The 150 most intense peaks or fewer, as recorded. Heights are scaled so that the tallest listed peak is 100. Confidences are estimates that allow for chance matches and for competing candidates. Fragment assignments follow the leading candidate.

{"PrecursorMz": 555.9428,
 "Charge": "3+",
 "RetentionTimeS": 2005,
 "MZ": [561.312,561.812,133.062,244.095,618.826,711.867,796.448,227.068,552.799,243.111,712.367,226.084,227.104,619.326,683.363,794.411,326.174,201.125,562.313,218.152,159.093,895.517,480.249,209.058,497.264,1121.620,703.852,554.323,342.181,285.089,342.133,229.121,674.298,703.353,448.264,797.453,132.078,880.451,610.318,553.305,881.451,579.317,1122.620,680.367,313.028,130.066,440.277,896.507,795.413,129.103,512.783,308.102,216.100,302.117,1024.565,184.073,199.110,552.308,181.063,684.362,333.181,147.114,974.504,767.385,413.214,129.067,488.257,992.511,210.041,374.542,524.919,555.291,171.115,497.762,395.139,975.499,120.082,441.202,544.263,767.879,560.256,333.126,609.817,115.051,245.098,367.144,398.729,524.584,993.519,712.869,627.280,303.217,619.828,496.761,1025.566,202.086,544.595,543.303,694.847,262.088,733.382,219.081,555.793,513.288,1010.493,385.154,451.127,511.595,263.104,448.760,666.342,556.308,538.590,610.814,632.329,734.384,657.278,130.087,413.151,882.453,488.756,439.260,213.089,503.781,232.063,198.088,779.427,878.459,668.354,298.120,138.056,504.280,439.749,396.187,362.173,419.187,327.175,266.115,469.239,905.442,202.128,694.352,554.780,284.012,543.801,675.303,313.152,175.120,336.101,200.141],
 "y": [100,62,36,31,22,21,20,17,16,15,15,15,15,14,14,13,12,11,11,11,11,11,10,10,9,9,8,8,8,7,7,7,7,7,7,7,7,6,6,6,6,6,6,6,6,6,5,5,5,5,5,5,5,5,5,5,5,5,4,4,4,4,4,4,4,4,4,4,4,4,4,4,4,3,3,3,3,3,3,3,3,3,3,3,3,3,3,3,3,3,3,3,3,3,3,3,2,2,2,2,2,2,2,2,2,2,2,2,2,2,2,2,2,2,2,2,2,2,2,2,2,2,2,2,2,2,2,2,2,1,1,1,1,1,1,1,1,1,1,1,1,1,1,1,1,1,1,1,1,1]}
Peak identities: y1-H2O = 129.103, y1-NH3 = 130.087, y1 = 147.114, imm(W) = 159.093, PE-CO internal = 199.110, EV-CO internal = 201.125, EV-CO internal isotope = 202.128, DP internal = 213.089, a2 = 216.100, b2-H2O = 226.084, b2-NH3 = 227.068, PE internal = 227.104, EV internal = 229.121, b2 = 244.095, b2 isotope = 245.098, WD internal = 302.117, y2 = 303.217, PEV internal = 326.174, PEV internal isotope = 327.175, y5-H2O 2+ = 333.181, DPE internal = 342.133, y6 2+ = 398.729, b3-NH3 = 413.151, y7-H2O 2+ = 439.260, y7-NH3 2+ = 439.749, y3 = 440.277, DPEV internal = 441.202, y7 2+ = 448.264, y8-H2O 2+ = 503.781, y8-H2O 2+ isotope = 504.280, y8 2+ = 512.783, y8 2+ isotope = 513.288, y9-H2O 2+ = 552.308, y9-NH3 2+ = 552.799, y9-NH3 2+ isotope = 553.305, y4 = 554.323, y9 2+ = 561.312, y9 2+ isotope = 561.812, y9 2+ 2nd isotope = 562.313, y10-H2O 2+ = 609.817, y10-NH3 2+ = 610.318, y10-NH3 2+ isotope = 610.814, y10 2+ = 618.826, y10 2+ isotope = 619.326, y10 2+ 2nd isotope = 619.828, y5-NH3 = 666.342, y5 = 683.363, y5 isotope = 684.362, y11-NH3 2+ = 703.353, y11-NH3 2+ isotope = 703.852, y11 2+ = 711.867, y11 2+ isotope = 712.367, y11 2+ 2nd isotope = 712.869, y12-NH3 2+ = 767.385, y6-NH3 = 779.427, y6 = 796.448, y6 isotope = 797.453, y7 = 895.517, y8 = 1024.565, y8 isotope = 1025.566, y9 = 1121.620, y9 isotope = 1122.620
Call: DQWDPEVIENHRK (firm)
Bonds covered: 11 of 12
Taxon: Homo sapiens
Order taken from the database: D1-Q2

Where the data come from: In terms of species, the sample is from Homo sapiens. Enzyme: trypsin. Precursors were fragmented using HCD.